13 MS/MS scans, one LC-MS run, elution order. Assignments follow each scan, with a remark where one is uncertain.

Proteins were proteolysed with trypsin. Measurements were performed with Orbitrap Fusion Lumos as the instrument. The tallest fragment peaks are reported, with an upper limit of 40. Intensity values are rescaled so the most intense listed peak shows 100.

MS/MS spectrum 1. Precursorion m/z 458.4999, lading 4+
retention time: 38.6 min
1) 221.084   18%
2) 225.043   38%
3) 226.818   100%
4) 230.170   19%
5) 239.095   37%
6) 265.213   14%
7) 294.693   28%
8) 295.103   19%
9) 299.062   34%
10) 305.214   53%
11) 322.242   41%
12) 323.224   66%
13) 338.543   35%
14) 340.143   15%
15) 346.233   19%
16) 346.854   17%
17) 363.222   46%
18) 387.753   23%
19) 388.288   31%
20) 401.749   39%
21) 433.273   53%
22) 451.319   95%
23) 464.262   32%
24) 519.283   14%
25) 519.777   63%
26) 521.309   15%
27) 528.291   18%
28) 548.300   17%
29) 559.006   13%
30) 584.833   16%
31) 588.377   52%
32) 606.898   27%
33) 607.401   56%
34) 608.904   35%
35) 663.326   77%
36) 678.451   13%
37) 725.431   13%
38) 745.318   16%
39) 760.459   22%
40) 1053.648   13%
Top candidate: [TMTpro]-QN[Deamidated]DLQAMHHK[TMTpro]
Chance of being right: 0.95
Next best: [TMTpro]-Q[Deamidated]NDLQAMHHK[TMTpro], 0.05
The peaks do not settle the modification site.
Bond coverage: 8 of 9
Residues the ladder does not order: A6-M7
Assigned peaks for the leading candidate: 294.693 y2^2+, 305.214 intact tag, 340.143 int. AMH, 363.222 y3^2+, 433.273 b1, 451.319 y1, 464.262 y5^2+, 519.777 y6-NH3^2+, 528.291 y6^2+, 548.300 b2, 584.833 y7^2+, 588.377 y2, 663.326 b3, 725.431 y3

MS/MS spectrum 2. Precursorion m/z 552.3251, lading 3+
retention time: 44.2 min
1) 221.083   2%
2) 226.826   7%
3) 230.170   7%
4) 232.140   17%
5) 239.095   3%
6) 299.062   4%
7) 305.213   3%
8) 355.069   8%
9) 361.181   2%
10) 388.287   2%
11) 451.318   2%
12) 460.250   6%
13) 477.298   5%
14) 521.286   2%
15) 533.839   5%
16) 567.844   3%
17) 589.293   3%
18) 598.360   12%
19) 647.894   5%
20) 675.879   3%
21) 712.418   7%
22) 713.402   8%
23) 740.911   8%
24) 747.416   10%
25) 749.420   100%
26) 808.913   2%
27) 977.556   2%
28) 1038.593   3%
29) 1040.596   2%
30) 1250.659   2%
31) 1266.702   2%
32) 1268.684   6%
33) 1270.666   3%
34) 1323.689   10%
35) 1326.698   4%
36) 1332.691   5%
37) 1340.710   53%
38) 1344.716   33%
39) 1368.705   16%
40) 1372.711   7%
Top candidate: [TMTpro]-SEK[TMTpro]LEVEGR
Chance of being right: 0.99
Bond coverage: 6 of 8
Residues the ladder does not order: S1-E2, G8-R9
Assigned peaks: 232.140 y2, 305.213 intact tag, 361.181 y3, 460.250 y4, 477.298 b3^2+, 521.286 b2, 533.839 b4^2+, 567.844 y7^2+, 589.293 y5, 598.360 b5^2+, 647.894 b6^2+, 712.418 b7^2+

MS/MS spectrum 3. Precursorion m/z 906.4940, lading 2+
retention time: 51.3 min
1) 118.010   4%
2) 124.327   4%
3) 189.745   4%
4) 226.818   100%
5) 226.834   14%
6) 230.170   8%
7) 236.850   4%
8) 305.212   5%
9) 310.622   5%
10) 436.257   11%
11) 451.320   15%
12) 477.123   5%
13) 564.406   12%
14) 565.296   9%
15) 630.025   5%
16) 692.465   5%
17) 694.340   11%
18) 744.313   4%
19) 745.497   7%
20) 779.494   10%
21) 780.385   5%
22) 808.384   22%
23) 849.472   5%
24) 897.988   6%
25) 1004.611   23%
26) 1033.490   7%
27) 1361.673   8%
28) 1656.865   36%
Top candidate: [TMTpro]-MEQ[Deamidated]NPQSQLK[TMTpro]
Chance of being right: 0.95
Bond coverage: 8 of 9
Residues the ladder does not order: P5-Q6
Assigned peaks: 305.212 intact tag, 436.257 b1, 451.320 y1, 564.406 y2, 565.296 b2, 692.465 y3, 694.340 b3, 779.494 y4, 780.385 a4, 808.384 b4, 897.988 precursor-NH3^2+, 1004.611 y6, 1033.490 b6, 1361.673 b9

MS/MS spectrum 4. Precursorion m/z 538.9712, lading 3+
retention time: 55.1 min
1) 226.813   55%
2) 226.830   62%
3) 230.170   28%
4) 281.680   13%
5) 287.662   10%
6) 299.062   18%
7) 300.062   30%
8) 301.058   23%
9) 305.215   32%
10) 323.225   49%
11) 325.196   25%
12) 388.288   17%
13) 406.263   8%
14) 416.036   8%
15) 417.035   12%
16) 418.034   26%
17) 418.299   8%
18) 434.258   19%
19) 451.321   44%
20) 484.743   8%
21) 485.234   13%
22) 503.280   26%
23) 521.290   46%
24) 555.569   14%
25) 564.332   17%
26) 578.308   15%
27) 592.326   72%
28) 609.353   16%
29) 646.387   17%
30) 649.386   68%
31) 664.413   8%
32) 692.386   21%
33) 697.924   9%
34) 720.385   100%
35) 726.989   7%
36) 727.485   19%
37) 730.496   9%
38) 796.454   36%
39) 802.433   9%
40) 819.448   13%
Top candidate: [TMTpro]-ESAQVFD[Dehydrated]TK[TMTpro]
Chance of being right: 0.45
Next best: [TMTpro]-ESAQVFDT[Dehydrated]K[TMTpro], 0.45
The peaks do not settle the modification site.
Assigned peaks for the leading candidate: 305.215 intact tag, 325.196 y3^2+, 406.263 a1, 434.258 b1, 451.321 y1, 503.280 b2-H2O, 521.290 b2, 564.332 a3, 592.326 b3, 649.386 y3, 692.386 a4, 720.385 b4, 796.454 y4, 802.433 b5-NH3, 819.448 b5

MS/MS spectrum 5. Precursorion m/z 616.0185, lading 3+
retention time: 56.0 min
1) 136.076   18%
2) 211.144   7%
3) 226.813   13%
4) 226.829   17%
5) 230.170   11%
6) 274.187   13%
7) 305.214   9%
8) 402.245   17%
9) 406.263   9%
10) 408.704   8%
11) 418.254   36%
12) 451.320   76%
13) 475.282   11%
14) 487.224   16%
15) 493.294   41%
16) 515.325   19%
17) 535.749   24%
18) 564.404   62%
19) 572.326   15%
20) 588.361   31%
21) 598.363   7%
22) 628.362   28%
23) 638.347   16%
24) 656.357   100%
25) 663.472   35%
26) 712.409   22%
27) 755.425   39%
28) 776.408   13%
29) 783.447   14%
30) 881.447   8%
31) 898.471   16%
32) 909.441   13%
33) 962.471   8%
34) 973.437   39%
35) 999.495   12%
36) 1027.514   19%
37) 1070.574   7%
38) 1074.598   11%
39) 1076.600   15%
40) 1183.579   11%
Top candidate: TGAM[Oxidation]DRPVEPIVIK[TMTpro]
Chance of being right: 0.75
Next best: TGAMDRP[Oxidation]VEPIVIK[TMTpro], 0.05
The peaks do not settle the modification site.
Assigned peaks for the leading candidate: 305.214 intact tag, 451.320 y1, 487.224 b9^2+, 535.749 b10^2+, 564.404 y2, 663.472 y3, 909.441 b9-CH4SO, 973.437 b9, 1183.579 b11

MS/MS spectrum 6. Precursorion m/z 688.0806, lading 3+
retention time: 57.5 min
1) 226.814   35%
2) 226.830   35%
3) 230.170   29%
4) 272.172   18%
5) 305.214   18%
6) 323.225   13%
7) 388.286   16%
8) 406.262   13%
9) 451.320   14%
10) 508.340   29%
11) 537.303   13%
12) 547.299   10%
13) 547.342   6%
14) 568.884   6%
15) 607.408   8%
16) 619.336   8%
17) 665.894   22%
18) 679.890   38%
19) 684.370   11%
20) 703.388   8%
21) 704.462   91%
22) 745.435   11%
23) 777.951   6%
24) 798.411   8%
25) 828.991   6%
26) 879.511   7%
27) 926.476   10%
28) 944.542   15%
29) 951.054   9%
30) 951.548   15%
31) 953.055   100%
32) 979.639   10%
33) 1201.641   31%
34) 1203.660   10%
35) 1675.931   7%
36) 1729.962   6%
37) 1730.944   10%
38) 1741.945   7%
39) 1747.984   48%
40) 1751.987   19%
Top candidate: [TMTpro]-TMFNQK[TMTpro]PVGK[TMTpro]
Chance of being right: 0.99
Bond coverage: 9 of 9
Taxon: Bdellovibrio bacteriovorus
Residues the ladder does not order: none
Assigned peaks: 305.214 intact tag, 406.262 b1, 451.320 y1, 508.340 y2, 537.303 b2, 568.884 y5^2+, 607.408 y3, 679.890 b6^2+, 684.370 b3, 704.462 y4, 777.951 b8^2+, 798.411 b4, 828.991 y9^2+, 926.476 b5

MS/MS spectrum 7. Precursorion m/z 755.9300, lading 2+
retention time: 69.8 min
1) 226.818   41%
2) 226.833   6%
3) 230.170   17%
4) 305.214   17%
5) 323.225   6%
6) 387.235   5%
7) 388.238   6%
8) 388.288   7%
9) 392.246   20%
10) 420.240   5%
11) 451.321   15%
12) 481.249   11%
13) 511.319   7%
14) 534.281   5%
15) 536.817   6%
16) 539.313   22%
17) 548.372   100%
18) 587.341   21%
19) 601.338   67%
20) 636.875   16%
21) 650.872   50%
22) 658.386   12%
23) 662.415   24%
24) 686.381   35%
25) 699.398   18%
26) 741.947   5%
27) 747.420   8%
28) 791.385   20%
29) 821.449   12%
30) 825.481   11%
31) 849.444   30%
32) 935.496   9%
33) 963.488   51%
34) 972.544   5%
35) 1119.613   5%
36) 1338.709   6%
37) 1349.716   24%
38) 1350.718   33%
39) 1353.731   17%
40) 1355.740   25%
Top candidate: [TMTpro]-SFFYNPK[TMTpro]
Chance of being right: 0.99
Bond coverage: 6 of 6
Taxon: Bdellovibrio bacteriovorus
Residues the ladder does not order: none
Assigned peaks: 305.214 intact tag, 392.246 b1, 451.321 y1, 511.319 a2, 539.313 b2, 548.372 y2, 658.386 a3, 662.415 y3, 686.381 b3, 747.420 precursor-NH3^2+, 821.449 a4, 825.481 y4, 849.444 b4, 935.496 a5, 963.488 b5, 972.544 y5, 1119.613 y6

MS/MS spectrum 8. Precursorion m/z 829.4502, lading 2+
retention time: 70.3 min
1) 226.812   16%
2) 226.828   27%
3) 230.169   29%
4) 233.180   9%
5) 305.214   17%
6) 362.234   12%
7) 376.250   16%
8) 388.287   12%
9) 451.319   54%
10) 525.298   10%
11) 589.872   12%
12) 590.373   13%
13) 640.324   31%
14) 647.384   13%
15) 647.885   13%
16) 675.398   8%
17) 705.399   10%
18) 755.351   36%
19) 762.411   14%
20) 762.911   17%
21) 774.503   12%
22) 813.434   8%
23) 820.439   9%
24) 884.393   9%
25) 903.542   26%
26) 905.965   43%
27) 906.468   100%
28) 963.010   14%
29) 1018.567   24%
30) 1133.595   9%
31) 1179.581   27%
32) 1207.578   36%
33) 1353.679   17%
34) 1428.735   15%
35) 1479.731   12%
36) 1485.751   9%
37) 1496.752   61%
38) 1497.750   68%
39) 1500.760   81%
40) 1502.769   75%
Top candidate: [TMTpro]-GYDDED[Dehydrated]ILK[TMTpro]
Chance of being right: 0.85
Bond coverage: 6 of 8
Residues the ladder does not order: D6-L8
Assigned peaks: 305.214 intact tag, 362.234 b1, 451.319 y1, 525.298 b2, 640.324 b3, 755.351 b4, 774.503 y4, 820.439 precursor-H2O^2+, 884.393 b5, 903.542 y5, 1018.567 y6, 1133.595 y7, 1179.581 a8, 1207.578 b8

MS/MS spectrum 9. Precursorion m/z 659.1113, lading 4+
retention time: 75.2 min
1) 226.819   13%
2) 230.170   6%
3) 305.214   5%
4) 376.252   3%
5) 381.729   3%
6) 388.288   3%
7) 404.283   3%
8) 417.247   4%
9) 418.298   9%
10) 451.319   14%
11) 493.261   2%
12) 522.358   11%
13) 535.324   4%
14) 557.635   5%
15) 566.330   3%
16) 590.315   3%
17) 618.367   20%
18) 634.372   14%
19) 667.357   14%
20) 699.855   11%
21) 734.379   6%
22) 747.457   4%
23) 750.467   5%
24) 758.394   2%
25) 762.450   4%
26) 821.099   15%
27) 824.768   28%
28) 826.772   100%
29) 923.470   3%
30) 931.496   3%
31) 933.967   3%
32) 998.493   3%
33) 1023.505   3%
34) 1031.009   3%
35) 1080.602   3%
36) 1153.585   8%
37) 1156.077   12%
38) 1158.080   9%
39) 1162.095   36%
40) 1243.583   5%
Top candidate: [TMTpro]-ISELSEGQIDTLRDEVAK[TMTpro] with a sodium ion in place of a proton (+21.982 Da); the site is not settled
Chance of being right: 0.40
Assigned peaks: 305.214 intact tag, 418.298 b1, 451.319 y1, 522.358 y2, 557.635 y12^3+, 634.372 b3, 667.357 y15^3+, 747.457 b4, 931.496 b14^2+, 998.493 b15-NH3^2+

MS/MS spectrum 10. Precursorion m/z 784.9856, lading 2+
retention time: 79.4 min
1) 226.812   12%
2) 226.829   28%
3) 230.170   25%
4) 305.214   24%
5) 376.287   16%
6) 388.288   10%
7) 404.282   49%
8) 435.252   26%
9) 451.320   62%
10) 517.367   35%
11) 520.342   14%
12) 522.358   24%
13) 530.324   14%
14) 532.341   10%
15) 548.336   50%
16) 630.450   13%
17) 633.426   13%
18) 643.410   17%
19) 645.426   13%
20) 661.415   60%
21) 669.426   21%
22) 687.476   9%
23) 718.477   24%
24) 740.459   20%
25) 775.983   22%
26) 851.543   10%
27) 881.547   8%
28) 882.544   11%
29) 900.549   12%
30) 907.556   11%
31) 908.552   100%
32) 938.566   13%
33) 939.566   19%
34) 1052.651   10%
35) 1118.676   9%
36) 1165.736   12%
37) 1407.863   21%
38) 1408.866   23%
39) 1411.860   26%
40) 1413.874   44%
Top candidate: no confident match

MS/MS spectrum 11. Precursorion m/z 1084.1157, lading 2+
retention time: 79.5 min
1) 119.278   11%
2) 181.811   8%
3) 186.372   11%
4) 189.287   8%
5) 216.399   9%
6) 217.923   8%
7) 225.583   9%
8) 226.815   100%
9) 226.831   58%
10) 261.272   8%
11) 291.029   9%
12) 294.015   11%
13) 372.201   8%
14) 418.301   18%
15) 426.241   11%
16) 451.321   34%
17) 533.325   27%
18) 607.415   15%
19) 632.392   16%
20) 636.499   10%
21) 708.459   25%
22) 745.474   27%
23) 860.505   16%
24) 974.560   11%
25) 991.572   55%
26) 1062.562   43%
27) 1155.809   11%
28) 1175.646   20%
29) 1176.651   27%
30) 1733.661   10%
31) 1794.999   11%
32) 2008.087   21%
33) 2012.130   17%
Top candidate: [TMTpro]-IDVLDSDIPADTGVK[TMTpro] as its M+1 isotope
Chance of being right: 0.99
Bond coverage: 10 of 14
Residues the ladder does not order: S6-D7, P9-D11, G13-V14
Assigned peaks: 418.301 b1, 451.321 y1, 533.325 b2, 607.415 y3, 632.392 b3, 708.459 y4, 745.474 b4, 860.505 b5, 974.560 y7-NH3, 991.572 y7, 1062.562 b7, 1175.646 b8, 1176.651 b8 iso1

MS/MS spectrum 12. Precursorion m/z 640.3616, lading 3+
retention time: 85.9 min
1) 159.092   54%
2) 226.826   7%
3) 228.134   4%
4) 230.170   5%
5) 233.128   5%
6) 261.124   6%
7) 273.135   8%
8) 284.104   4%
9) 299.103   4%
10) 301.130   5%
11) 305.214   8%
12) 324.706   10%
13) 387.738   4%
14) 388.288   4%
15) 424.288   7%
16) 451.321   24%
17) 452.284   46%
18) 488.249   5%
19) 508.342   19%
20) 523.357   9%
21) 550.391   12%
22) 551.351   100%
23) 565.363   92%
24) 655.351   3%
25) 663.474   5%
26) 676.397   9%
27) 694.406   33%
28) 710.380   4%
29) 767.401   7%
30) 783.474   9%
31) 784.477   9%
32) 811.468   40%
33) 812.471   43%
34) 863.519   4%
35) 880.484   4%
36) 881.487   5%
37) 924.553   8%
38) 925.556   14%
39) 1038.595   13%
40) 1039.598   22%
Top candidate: [TMTpro]-FVPYLNWEGGK[TMTpro] as its M+1 isotope
Chance of being right: 0.99
Bond coverage: 9 of 10
Taxon: Bdellovibrio bacteriovorus
Residues the ladder does not order: P3-Y4
Assigned peaks: 159.092 Imm-W, 228.134 int. LN, 233.128 int. PY-CO, 261.124 int. PY, 273.135 int. NW-CO, 301.130 int. NW, 305.214 intact tag, 424.288 a1, 451.321 y1, 452.284 b1, 488.249 int. PYLN, 508.342 y2, 523.357 a2, 551.351 b2, 565.363 y3, 676.397 y4-H2O, 694.406 y4, 783.474 a4, 784.477 a4 iso1, 811.468 b4, 812.471 b4 iso1, 880.484 y5, 881.487 y5 iso1, 924.553 b5, 925.556 b5 iso1, 1038.595 b6, 1039.598 b6 iso1

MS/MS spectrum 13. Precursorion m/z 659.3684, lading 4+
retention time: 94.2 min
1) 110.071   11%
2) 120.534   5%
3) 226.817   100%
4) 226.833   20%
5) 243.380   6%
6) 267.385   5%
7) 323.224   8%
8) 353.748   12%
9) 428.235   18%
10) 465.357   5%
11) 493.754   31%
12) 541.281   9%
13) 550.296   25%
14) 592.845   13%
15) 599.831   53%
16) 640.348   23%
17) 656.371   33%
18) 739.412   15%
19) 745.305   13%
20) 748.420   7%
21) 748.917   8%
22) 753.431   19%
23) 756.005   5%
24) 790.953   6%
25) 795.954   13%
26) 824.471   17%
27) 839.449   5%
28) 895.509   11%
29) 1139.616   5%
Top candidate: [TMTpro]-N[Deamidated]NIAHMLVLPSLMAAIVTQHR
Chance of being right: 0.55
Next best: [TMTpro]-NN[Deamidated]IAHMLVLPSLMAAIVTQHR, 0.40
The peaks do not settle the modification site.
Assigned peaks for the leading candidate: 110.071 Imm-H, 428.235 b5^2+, 493.754 b6^2+, 541.281 y4, 550.296 b7^2+, 599.831 b8^2+, 640.348 y5, 656.371 b9^2+, 739.412 b11-H2O^2+, 748.420 b11^2+, 748.917 b11^2+ iso1, 753.431 y6, 795.954 b12-H2O^2+, 824.471 y7, 895.509 y8